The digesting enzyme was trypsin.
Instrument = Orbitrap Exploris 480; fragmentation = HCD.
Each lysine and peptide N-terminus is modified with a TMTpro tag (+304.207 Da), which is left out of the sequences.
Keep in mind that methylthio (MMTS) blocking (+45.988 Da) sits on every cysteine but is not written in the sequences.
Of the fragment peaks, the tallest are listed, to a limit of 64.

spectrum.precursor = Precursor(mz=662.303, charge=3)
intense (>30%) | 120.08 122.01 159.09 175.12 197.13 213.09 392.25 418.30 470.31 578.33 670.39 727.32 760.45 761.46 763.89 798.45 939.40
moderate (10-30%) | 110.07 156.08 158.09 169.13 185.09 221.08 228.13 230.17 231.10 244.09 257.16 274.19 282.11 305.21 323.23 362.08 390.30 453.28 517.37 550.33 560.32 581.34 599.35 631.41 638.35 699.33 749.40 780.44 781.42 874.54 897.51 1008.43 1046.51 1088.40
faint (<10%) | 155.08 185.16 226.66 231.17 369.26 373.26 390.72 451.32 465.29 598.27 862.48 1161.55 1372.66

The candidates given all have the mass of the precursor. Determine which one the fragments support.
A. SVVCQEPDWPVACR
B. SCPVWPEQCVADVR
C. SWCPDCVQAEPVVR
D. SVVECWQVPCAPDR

Answer C: SWCPDCVQAEPVVR.

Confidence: 0.99
Ion assignments:
  158.09 y(1)-NH3
  159.09 imm W
  169.13 int. PV-CO
  175.12 y(1)
  185.09 int. PD-CO
  197.13 int. PV
  213.09 int. PD
  228.13 int. VQ
  257.16 y(2)-NH3
  274.19 y(2)
  305.21 whole tag
  362.08 int. CPD
  373.26 y(3)
  390.72 y(7)-H2O 2+
  392.25 b(1)
  453.28 y(4)-NH3
  470.31 y(4)
  550.33 a(2)
  560.32 b(2)-H2O
  578.33 b(2)
  581.34 y(5)-H2O
  599.35 y(5)
  670.39 y(6)
  699.33 a(3)
  727.32 b(3)
  780.44 y(7)-H2O
  781.42 y(7)-NH3
  798.45 y(7)
  897.51 y(8)
  939.40 b(5)
  1046.51 y(9)
  1088.40 b(6)
  1161.55 y(10)